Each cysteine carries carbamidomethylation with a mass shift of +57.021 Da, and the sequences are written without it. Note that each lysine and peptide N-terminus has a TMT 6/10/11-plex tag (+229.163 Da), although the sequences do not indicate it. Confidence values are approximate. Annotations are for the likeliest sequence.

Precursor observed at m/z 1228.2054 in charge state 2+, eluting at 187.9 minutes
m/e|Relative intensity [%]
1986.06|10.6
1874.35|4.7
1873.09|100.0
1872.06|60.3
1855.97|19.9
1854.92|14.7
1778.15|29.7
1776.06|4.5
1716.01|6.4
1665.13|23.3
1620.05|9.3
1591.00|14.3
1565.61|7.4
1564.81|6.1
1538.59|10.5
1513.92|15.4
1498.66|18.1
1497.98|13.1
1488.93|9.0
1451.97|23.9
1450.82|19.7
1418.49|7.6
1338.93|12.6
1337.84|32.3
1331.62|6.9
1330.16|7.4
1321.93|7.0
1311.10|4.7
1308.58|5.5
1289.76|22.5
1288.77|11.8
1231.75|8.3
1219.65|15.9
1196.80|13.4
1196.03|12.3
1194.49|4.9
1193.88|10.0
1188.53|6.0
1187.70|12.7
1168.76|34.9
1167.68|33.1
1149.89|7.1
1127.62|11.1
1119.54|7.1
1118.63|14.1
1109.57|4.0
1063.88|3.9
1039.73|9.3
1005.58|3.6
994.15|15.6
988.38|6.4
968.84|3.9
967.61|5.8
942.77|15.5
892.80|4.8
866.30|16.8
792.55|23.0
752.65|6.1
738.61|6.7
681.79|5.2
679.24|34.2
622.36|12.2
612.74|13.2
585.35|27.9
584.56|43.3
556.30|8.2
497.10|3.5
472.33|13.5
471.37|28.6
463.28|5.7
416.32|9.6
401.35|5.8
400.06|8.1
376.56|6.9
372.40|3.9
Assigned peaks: 376.56 = y1 +K, 622.36 = y3 +MD, 679.24 = y4 +G, 792.55 = y5 +I, 1005.58 = y7 +NV, 1118.63 = y8 +L, 1231.75 = y9 +L, 1288.77 = y10 +G, 1488.93 = y12 +AE, 1872.06 = y16, 400.06 = b2 +GI, 471.37 = b3 +A, 584.56 = b4 +L, 752.65 = b6 +PA, 866.30 = b7 +N, 967.61 = b8 +T, 1167.68 = b10 +AE, 1337.84 = b12 +GL, 1450.82 = b13 +L, 1564.81 = b14 +N, 1854.92 = y16-NH3, 372.40 = a2, 556.30 = a4, 1196.80 = a11, 1119.54 = y8 13C, 1338.93 = b12 13C, 1855.97 = y16-NH3 13C
Match: GIALPANTAEGLLNVIGMDK (99%)
Mods: only the fixed ones
Monoisotopic mass: 2454.3922 Da
Precursor mass error: +1.7 ppm
Share of listed intensity explained: 43%
Protein's organism: Homo sapiens
Order taken from the database: G1-I2, P5-A6, A9-E10, M18-D19

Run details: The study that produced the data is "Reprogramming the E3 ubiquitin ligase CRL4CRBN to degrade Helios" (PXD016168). Taxon: Homo sapiens. Digest: trypsin. The instrument was Orbitrap Fusion Lumos, and the fragmentation method was CID. MS2 resolution: low (0.5 m/z tolerance).